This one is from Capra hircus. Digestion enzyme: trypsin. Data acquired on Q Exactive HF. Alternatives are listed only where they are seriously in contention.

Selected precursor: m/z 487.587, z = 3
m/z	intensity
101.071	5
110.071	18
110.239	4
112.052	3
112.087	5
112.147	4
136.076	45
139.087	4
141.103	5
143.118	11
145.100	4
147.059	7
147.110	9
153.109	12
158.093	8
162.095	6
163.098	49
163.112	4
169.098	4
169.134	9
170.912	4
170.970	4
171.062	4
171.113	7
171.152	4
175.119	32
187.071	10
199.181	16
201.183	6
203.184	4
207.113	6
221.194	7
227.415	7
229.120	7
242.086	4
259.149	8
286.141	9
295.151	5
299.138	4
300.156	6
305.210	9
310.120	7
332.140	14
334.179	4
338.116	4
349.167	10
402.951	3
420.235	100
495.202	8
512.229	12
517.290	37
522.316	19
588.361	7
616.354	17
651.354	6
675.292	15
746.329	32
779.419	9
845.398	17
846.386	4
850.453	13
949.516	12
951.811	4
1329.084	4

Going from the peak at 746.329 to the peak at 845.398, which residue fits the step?
Difference 99.069, in line with valine (V) (residue mass 99.068).

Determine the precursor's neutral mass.
1459.739 Da = 3 × (m/z − 1.00728).

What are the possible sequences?
[+304.2054]-DPVVAYYC[+71.0371]R 90%

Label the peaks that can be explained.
[(175.119, "y1"), (349.167, "y2"), (512.229, "y3"), (675.292, "y4"), (746.329, "y5"), (845.398, "y6"), (420.235, "b1"), (517.290, "b2"), (616.354, "b3"), (949.516, "b6"), (158.093, "y1-NH3"), (332.140, "y2-NH3"), (495.202, "y3-NH3"), (588.361, "a3"), (143.118, "int(VA-CO)"), (171.113, "int(VA)"), (310.120, "int(YC[+71.0371]-CO)"), (334.179, "int(VAY)"), (338.116, "int(YC[+71.0371])"), (112.087, "immonium R-NH3"), (136.076, "immonium Y"), (305.210, "intact tag")]

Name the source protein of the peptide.
Vacuolar protein sorting-associated protein VTA1 homolog (VTA1, A0A452FL63), residues 31 to 39 (shared; other genes: 1).

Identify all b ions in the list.
b1, b2, b3 and b6.

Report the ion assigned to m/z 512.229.
At m/z 512.229: y3, corresponding to the last 3 residues (YCR), charge 1+.